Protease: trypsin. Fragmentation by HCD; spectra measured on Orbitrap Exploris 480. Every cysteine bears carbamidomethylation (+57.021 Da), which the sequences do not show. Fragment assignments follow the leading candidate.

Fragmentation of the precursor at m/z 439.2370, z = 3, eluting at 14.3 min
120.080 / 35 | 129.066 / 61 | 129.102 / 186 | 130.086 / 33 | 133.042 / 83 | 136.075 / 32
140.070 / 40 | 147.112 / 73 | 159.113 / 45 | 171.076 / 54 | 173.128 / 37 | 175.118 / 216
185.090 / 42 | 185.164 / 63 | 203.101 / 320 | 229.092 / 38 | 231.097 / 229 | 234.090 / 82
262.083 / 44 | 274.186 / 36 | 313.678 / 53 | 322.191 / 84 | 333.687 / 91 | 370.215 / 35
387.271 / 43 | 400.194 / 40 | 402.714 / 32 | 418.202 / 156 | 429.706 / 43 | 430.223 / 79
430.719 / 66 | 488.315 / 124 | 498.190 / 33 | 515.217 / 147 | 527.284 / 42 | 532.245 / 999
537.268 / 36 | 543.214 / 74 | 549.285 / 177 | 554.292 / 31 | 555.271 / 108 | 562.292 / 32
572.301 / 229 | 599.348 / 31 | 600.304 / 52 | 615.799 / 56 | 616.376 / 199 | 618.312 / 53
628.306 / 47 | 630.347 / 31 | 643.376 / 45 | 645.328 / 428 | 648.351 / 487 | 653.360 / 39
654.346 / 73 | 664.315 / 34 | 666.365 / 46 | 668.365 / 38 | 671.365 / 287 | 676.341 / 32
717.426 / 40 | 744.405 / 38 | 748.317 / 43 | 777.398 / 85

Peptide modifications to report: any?
No reportable modification.

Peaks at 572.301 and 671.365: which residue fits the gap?
Taking the difference yields 99.064, in agreement with valine (V), residue mass 99.068.

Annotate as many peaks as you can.
y1 +R 175.12
y3 +NE 418.20
y4 +N 532.25
y5 +L 645.33
b5 572.30
b6 +V 671.37
y3-H2O 400.19
y4-NH3 515.22
y5-NH3 628.31
y10-NH3^2 600.30
b5-H2O 554.29
b5-NH3 555.27
b6-H2O 653.36
b6-NH3 654.35
b10-H2O^2 562.29
a6 643.38
int ET-CO 203.10
int NN 229.09
int ET 231.10

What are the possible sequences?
{"VKETNVLNNER": 0.99}

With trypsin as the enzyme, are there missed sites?
1 altogether: after K2.

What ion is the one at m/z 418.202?
It is y3 at m/z 418.202: the last 3 residues (NER), charge 1+.

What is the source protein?
RNA-directed RNA polymerase (rrf-1, G5ECM1), residues 1274 to 1284.